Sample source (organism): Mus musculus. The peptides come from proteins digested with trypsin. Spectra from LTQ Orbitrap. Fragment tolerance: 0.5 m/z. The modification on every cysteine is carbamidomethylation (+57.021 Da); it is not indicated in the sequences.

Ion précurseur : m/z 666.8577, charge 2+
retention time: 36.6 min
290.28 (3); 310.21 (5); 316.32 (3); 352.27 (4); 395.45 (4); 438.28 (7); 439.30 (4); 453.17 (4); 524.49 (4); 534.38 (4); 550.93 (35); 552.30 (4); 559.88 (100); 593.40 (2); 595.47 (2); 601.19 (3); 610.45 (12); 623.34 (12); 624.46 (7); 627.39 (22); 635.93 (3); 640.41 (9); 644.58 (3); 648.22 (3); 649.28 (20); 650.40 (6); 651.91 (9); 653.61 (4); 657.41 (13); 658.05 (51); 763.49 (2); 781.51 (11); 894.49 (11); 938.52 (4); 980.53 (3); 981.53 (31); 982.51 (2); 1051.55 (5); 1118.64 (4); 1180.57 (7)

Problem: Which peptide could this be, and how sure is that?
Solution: LTHSLQEELEK(+6)
Confidence in the match: secure

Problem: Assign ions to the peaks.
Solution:
559.88 y9²⁺
658.05 parent-H2O²⁺
550.93 y9-H2O²⁺
981.53 y8
610.45 y10²⁺
894.49 y7
781.51 y6
1180.57 b10
1051.55 b9
552.30 b5
352.27 b3
534.38 b5-H2O
1118.64 y9
938.52 b8
982.51 y8 isotope
763.49 y6-H2O

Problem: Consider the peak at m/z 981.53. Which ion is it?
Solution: The ion y8 gives the peak at m/z 981.53; it corresponds to the last 8 residues (SLQEELEK), charge 1+.